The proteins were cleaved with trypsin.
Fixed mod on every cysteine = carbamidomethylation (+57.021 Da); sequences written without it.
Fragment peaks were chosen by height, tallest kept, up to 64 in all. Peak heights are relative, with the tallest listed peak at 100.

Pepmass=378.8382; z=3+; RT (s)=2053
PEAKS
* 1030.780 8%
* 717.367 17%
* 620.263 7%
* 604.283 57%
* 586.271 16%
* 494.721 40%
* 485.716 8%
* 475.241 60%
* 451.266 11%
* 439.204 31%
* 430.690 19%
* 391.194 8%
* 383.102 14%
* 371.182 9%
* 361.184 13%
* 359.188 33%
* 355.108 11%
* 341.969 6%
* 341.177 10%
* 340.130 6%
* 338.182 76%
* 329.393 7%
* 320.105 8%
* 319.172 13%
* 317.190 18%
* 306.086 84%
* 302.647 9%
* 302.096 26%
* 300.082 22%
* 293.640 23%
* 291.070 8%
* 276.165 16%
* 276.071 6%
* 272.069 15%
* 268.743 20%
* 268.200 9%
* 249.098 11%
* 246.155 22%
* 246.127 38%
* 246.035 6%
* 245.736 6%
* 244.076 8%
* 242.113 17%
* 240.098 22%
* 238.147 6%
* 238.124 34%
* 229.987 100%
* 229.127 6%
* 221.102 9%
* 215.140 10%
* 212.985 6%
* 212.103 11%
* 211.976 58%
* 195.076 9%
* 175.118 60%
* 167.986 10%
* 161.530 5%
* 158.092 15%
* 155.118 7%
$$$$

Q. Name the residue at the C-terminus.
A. R (arginine).

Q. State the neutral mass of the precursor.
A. 1133.493 Da, calculated as (m/z − 1.00728) × 3.

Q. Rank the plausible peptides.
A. EQCLEHYR
Conf.: secure
Other possibilities: none

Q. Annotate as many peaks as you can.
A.
m/z 338.182: y2+
m/z 475.241: y3+
m/z 175.118: y1+
m/z 604.283: y4+
m/z 494.721: y7-NH3++
m/z 238.124: y3++
m/z 359.188: y5++
m/z 439.204: y6++
m/z 293.640: y4-H2O++
m/z 240.098: b2-H2O+
m/z 430.690: y6-NH3++
m/z 717.367: y5+
m/z 586.271: y4-H2O+
m/z 158.092: y1-NH3+
m/z 302.647: y4++

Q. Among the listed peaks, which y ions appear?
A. y1, y2, y3, y4, y5 and y6.

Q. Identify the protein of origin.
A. Transcriptional adapter ADA2b (ADA2B, Q9ATB4), residues 138 to 145; the same sequence is also encoded elsewhere (other genes: 3).

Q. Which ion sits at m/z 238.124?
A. You are looking at y3++ at m/z 238.124, which corresponds to the last 3 residues (HYR), charge 2+.

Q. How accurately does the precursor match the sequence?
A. Error in ppm: +0.3 (calculated m/z 378.8381).